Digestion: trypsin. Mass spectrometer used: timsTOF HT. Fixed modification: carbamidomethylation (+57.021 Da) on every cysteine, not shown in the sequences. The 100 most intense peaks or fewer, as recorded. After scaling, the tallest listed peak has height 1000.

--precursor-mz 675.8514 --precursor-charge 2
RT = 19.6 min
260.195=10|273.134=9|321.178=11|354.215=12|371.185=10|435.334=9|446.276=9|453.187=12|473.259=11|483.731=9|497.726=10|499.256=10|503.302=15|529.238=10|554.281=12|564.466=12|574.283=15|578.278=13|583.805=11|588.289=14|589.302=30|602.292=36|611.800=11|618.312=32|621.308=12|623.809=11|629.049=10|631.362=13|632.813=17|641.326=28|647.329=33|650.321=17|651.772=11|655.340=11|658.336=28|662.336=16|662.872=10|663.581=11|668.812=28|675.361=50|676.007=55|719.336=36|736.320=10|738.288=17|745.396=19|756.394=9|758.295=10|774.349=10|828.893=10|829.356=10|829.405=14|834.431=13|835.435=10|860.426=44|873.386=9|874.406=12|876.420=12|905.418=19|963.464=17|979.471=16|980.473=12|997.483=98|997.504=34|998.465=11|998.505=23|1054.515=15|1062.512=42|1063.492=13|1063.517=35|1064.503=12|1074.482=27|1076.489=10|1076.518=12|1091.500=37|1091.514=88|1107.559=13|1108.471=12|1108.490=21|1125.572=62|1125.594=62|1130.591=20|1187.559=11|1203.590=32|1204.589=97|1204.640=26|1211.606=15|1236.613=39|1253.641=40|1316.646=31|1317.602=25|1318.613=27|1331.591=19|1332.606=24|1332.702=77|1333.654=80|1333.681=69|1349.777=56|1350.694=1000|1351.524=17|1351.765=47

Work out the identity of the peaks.
y2	260.195
b3	354.215
y3	446.276
b4-H2O	473.259
y4	503.302
y9-H2O++	554.281
b5-H2O	588.289
y10-H2O++	618.312
y5	631.362
y6	745.396
y7	860.426
b8	905.418
y8-H2O	979.471
y8-H2O isotope	980.473
y8	997.483
b9-NH3	1074.482
b9	1091.500
y9-H2O	1107.559
y9	1125.572
b10-NH3	1187.559
b10	1204.589
y10-NH3	1236.613
y10	1253.641
precursor	1350.694

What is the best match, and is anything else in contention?
* PQKHDNQGWIK (confidence 99%)

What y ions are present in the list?
y2, y3, y4, y5, y6, y7, y8, y9 and y10.